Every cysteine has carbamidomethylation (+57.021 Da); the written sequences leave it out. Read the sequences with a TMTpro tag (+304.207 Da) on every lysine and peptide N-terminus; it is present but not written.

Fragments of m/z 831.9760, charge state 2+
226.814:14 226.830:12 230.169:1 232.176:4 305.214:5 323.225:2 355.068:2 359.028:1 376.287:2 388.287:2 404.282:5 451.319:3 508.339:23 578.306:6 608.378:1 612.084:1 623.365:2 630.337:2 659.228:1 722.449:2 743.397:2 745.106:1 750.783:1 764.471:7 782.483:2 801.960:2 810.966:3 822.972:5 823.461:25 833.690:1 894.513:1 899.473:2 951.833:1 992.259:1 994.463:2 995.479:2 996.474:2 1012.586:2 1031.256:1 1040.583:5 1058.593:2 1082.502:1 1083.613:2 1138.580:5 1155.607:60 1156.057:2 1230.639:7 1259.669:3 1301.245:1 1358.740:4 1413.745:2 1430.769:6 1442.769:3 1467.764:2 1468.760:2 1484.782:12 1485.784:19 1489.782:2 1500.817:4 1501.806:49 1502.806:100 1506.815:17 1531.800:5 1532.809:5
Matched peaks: 451.319 y1+ +K, 508.339 y2+ +G, 623.365 y3+ +D, 899.473 y5+ +FE, 1259.669 y8+ +GFR, 630.337 y8++, 404.282 b1+ +V, 764.471 b4+ +GFR, 1040.583 b6+ +FE, 1155.607 b7+ +D, 578.306 b7++, 894.513 b5-NH3+, 1138.580 b7-NH3+, 376.287 a1+, 1012.586 a6+, 822.972 p-H2O++, 823.461 p-NH3++, 305.214 tag ion
Peptide call: VGFRFEDGK, 99%
Calculated monoisotopic mass: 1661.9386 Da | Precursor error: -0.7 ppm | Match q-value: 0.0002 | Neutral mass: 1661.937 Da | Residues the ladder does not order: G2-R4, F5-E6

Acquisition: Proteins were subjected to digestion with trypsin. The experiment used Orbitrap Fusion Lumos as its mass spectrometer.